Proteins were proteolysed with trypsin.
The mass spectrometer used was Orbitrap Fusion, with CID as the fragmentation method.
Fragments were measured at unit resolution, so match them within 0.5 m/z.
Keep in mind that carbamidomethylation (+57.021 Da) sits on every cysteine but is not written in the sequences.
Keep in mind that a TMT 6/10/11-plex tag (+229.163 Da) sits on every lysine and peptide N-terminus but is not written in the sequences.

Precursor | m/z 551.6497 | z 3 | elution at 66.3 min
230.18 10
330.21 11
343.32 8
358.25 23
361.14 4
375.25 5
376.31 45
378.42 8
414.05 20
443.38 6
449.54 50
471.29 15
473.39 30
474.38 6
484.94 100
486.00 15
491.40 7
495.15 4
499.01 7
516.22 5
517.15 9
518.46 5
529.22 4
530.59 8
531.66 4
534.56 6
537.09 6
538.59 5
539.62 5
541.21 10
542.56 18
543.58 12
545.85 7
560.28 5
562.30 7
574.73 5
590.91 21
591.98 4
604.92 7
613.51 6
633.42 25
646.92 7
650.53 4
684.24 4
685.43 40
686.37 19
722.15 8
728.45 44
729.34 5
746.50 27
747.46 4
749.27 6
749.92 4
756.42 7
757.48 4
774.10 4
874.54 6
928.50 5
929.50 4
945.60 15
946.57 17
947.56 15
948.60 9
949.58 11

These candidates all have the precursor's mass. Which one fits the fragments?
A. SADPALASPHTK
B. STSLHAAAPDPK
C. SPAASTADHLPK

B = STSLHAAAPDPK. The counts of b and y ions that match are 3 for A, 12 for B and 6 for C.

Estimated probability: 90%
Assigned peaks:
484.94  b8^2
449.54  b7^2
376.31  y1
685.43  y4
473.39  y2
358.25  y1-H2O
590.91  b10^2
414.05  b6^2
686.37  y4 iso1
343.32  y4^2
378.42  b5^2
756.42  y5
474.38  y2 iso1
518.46  y8^2
757.48  y5 iso1